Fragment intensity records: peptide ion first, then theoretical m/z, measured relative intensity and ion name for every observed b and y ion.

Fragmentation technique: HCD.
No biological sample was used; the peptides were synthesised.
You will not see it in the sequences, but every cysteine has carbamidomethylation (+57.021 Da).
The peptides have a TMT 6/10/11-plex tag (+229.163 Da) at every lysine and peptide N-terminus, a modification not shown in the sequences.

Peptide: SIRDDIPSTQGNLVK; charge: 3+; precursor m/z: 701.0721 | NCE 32
351.211 2 b4++
376.276 6 y1
408.724 16 b5++
465.266 3 b6++
475.344 6 y2
513.793 1 b7++
557.309 1 b8++
586.845 2 y9++
588.428 2 y3
607.833 1 b9++
671.862 4 b10++
700.373 3 b11++
700.901 3 y11++
701.414 100 b4
702.471 2 y4
757.394 5 b12++
759.493 5 y5
813.936 3 b13++
816.441 3 b5
863.470 1 b14++
887.551 1 y6
929.525 2 b6
1172.684 2 y9
1285.768 2 y10

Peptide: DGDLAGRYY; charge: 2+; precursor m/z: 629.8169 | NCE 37
182.081 6 y1
345.145 7 y2
345.197 13 b1
402.219 3 b2
457.748 16 b7++
501.246 2 y3
517.246 63 b3
539.280 2 b8++
558.267 3 y4
629.304 5 y5
630.330 100 b4
701.367 20 b5
742.388 38 y6
758.388 13 b6
857.415 2 y7
914.437 31 y8

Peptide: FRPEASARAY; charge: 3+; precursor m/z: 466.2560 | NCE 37
182.081 100 y1
253.118 16 y2
267.173 24 b2++
377.239 21 b1
380.221 24 b4++
415.740 8 b5++
459.256 20 b6++
480.257 15 y4
494.774 32 b7++
567.289 64 y5
572.825 13 b8++
638.326 72 y6
767.368 25 y7
864.421 61 y8
988.541 5 b7

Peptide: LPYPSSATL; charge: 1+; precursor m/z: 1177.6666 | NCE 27
343.254 53 b1
440.307 7 b2
575.304 50 y6
603.370 67 b3
738.367 5 y7
787.455 9 b5
835.420 100 y8
874.487 14 b6
945.524 19 b7
1046.572 16 b8

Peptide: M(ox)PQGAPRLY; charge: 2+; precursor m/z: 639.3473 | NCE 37
182.081 3 y1
295.165 3 y2
377.206 15 b1
451.248 5 y8++
492.268 4 b7++
548.319 10 y4
548.810 1 b8++
602.317 2 b3
619.356 4 y5
659.338 4 b4
676.378 14 y6
730.376 12 b5
804.436 7 y7
901.489 100 y8

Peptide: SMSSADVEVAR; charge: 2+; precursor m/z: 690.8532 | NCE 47
175.119 100 y1
246.156 16 y2
317.202 41 b1
345.224 34 y3
448.243 20 b2
474.267 7 y4
535.275 19 b3
573.336 49 y5
622.307 21 b4
688.362 2 y6
693.344 13 b5
759.400 2 y7
808.371 99 b6
846.432 3 y8
907.439 9 b7
933.464 4 y9
1036.482 5 b8
1064.504 1 y10

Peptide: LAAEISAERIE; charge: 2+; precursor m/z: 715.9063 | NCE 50
148.060 10 y1
261.145 9 y2
343.254 75 b1
414.291 66 b2
417.246 24 y3
485.328 62 b3
546.288 4 y4
614.371 100 b4
617.325 5 y5
704.357 4 y6
727.455 15 b5
814.487 9 b6
817.441 6 y7
885.524 2 b7
1017.521 1 y9
1088.558 1 y10

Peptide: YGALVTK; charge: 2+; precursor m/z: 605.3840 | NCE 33
376.276 82 y1
393.234 91 b1
450.255 31 b2
477.323 100 y2
521.292 80 b3
576.392 75 y3
634.376 90 b4
689.476 43 y4
733.445 69 b5
760.513 19 y5
817.534 95 y6
834.492 29 b6

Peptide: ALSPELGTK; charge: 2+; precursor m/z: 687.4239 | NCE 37
301.207 100 b1
376.276 35 y1
414.291 75 b2
437.266 3 y6++
477.323 17 y2
501.323 75 b3
534.345 47 y3
647.429 34 y4
727.419 26 b5
776.472 7 y5
840.503 11 b6
873.524 58 y6
897.524 7 b7
960.556 25 y7
998.572 3 b8
1073.640 12 y8

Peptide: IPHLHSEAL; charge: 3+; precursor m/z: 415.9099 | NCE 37
132.102 57 y1
203.139 12 y2
289.187 41 b3++
343.254 100 b1
345.729 9 b4++
414.258 37 b5++
440.307 16 b2
457.774 25 b6++
522.295 15 b7++
577.366 88 b3
690.450 70 b4